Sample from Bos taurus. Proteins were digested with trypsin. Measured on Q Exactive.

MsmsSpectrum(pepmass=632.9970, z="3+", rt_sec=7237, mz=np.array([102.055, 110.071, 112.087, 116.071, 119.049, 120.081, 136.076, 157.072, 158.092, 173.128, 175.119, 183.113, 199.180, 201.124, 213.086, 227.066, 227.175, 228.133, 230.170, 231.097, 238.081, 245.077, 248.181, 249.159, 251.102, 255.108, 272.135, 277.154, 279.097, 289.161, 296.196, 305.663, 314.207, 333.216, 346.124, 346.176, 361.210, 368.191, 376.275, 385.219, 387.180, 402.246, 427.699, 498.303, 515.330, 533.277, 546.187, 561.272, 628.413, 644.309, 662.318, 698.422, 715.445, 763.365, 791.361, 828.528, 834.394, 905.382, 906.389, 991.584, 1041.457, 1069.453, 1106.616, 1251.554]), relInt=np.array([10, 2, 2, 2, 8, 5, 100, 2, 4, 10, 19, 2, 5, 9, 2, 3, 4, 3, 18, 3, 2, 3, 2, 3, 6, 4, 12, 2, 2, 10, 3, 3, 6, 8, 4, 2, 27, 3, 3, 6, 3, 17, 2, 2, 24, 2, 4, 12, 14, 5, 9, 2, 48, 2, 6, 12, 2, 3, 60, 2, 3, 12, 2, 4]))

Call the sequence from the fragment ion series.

With a charge of 3+, the precursor at m/z 632.9970 amounts to 1895.969 Da as a neutral molecule.

y fragments, read from the C-terminus, starting with one water and one proton (19.018):
y1 175.119: +156.101 = R
y2 289.161: +114.042 = N
y3 402.246: +113.085 = L/I
y4 515.330: +113.084 = L/I
y5 628.413: +113.083 = L/I
y6 715.445: +87.032 = S
y7 828.528: +113.083 = L/I
y8 991.584: +163.056 = Y
y9 1106.616: +115.032 = D
From the final y ion to the full peptide (MH+): 790.36 = an unresolved gap

The b series is read from the N-terminus and starts from a proton (1.007):
b1 361.210: +360.203 = M with the terminal +229.16
b3 561.272: +200.062 = tentatively A + E, order unknown
b4 662.318: +101.046 = T
b5 791.361: +129.043 = E
b6 906.389: +115.028 = D
b7 1069.453: +163.064 = Y

Sequence with mass gaps: (tmt)-M[200.062]TEDYLSLLLNR. L = Leu or Ile.

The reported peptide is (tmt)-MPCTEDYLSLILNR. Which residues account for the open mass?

PC accounts for the 200.062 gap (calc. 200.062).
Total: 1895.969 Da calculated, 1895.969 Da from the precursor.

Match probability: 0.99
Fragment assignments: 102.055 E immonium; 112.087 R-NH3 immonium; 136.076 Y immonium; 158.092 y1-NH3; 173.128 internal LS-CO; 175.119 y1; 183.113 internal LS-H2O; 199.180 internal LI-CO; 201.124 internal LS; 213.086 internal TE-H2O; 227.066 internal ED-H2O; 227.175 internal LI; 228.133 internal LN; 230.170 tag ion; 231.097 internal TE; 245.077 internal ED; 249.159 internal YL-CO; 251.102 internal DY-CO; 272.135 y2-NH3; 277.154 internal YL; 279.097 internal DY; 289.161 y2; 296.196 internal LSL-H2O; 314.207 internal LSL; 333.216 a1; 346.124 internal TED; 361.210 b1; 385.219 y3-NH3; 402.246 y3; 498.303 y4-NH3; 515.330 y4; 533.277 a3; 546.187 internal PCTED; 561.272 b3; 628.413 y5; 644.309 b4-H2O; 662.318 b4; 698.422 y6-NH3; 715.445 y6; 763.365 a5; 791.361 b5; 828.528 y7; 906.389 b6; 991.584 y8; 1041.457 a7; 1069.453 b7; 1106.616 y9; 1251.554 b9-H2O